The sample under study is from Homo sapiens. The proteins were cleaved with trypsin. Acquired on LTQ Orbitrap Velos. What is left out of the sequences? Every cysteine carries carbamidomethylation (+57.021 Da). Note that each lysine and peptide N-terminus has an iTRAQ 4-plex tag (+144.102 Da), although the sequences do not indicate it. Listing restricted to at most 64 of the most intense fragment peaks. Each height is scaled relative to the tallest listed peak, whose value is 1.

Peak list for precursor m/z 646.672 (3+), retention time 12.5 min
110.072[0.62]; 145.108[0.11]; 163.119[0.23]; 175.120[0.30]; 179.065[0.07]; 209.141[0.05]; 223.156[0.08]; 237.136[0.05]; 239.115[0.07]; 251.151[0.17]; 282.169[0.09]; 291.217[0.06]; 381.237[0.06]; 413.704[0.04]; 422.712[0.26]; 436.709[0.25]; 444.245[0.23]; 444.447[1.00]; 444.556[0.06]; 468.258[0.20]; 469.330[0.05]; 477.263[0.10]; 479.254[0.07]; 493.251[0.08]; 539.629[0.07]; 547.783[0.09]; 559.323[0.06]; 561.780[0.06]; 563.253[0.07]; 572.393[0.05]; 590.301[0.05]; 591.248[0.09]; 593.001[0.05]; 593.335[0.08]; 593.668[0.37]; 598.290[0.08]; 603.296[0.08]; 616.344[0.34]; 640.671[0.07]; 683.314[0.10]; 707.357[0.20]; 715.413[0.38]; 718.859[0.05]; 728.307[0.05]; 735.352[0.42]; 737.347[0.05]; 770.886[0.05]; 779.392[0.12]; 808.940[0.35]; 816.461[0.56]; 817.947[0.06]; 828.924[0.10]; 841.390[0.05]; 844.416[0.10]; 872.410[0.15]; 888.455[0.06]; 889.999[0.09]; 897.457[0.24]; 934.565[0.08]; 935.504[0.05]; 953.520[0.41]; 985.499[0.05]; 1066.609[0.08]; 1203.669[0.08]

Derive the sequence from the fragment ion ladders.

Since the precursor at m/z 646.672 has charge 3+, its neutral mass is 1936.994 Da.

y ladder as read from the C-terminus, with water plus a proton (19.018) as the base:
y1 175.120: +156.102 = R
y ion 559.323: +384.203 = residues left unassigned
y ion 616.344: +57.021 = G
y ion 715.413: +99.069 = V
y ion 816.461: +101.048 = T
y ion 953.520: +137.059 = H
y ion 1066.609: +113.089 = L/I
y ion 1203.669: +137.060 = H
End of the y ladder to MH+: 734.33 = residues left unassigned

b-ion series, N-terminus onward, starting at 1.007 (a proton):
b1 282.169: +281.162 = H with the terminal +144.10
b2 381.237: +99.068 = V
b4 598.290: +217.053 = a mass that would fit C(+57.02) + G
b5 735.352: +137.062 = H
b6 872.410: +137.058 = H
b7 985.499: +113.089 = L/I

These singly charged ions give only part of the sequence: HV(217.053 Da)HHLHTVG(384.203 Da)R. Leu and Ile weigh the same, so both are written L.

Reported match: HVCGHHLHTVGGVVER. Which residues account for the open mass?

217.053 Da is C[+57.0215]G, whose residues add up to 217.052.
384.203 Da is GVVE, whose residues add up to 384.201.
Whole peptide: calculated 1936.992 Da, measured 1936.994.

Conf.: almost certain, 99%
Explained peaks:
y1+ +R	175.120
y5+	559.323
y6+ +G	616.344
y7+ +V	715.413
y8+ +T	816.461
y9+ +H	953.520
y9++	477.263
y10+ +L	1066.609
y11+ +H	1203.669
y14++ +CGH	779.392
y15++ +V	828.924
b1+ +H	282.169
b2+ +V	381.237
b4+ +CG	598.290
b5+ +H	735.352
b6+ +H	872.410
b6++	436.709
b7+ +L	985.499
b7++	493.251
b8++ +H	561.780
b12++	718.859
y9-H2O+	935.504
y9-H2O++	468.258
y11-H2O++	593.335
y14-NH3++	770.886
b9-H2O++	603.296
a5+	707.357
a6+	844.416
precursor-H2O+++	640.671
internal HL-CO	223.156
internal HT	239.115
internal HL	251.151
imm(H)	110.072
tag ion	145.108